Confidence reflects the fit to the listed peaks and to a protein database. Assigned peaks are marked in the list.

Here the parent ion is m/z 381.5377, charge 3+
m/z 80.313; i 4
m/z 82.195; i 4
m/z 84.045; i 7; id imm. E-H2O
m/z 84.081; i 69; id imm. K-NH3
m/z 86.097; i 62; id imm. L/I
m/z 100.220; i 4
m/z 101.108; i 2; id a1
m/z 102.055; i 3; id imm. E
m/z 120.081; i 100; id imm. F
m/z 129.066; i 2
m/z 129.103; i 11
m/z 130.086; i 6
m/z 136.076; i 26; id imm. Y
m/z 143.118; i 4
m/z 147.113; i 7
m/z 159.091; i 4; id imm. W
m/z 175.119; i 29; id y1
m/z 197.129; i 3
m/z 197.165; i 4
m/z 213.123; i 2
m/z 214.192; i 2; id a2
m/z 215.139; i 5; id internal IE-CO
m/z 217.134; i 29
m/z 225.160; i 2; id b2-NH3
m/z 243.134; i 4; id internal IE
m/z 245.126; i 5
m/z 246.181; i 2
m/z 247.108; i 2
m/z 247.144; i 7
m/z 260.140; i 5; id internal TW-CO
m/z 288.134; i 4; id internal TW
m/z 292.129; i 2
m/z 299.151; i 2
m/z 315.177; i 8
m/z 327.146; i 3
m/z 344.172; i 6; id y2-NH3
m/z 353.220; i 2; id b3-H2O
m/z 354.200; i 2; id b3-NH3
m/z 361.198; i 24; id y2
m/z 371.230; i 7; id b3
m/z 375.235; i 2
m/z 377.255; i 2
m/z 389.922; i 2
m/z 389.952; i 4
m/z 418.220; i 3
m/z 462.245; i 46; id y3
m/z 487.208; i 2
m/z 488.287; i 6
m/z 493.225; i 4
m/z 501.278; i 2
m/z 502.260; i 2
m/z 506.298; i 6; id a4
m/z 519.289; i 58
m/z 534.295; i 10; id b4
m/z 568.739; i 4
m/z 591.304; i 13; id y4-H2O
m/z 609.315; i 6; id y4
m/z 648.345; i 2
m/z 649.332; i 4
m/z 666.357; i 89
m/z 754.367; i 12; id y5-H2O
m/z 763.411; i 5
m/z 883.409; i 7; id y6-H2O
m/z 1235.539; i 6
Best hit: KIEYFTWR (prob. 0.99)
Theoretical neutral mass: 1141.5920 Da; Precursor mass error: -0.7 ppm; Backbone bonds with an ion: 5 of 7; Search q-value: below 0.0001; Observed mass: 1141.591 Da; Order not shown by the fragments: K1-E3

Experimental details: Sample conditions: organism: Treponema phagedenis; material: cell pellet. Digestion: trypsin. The spectra were recorded on Q Exactive.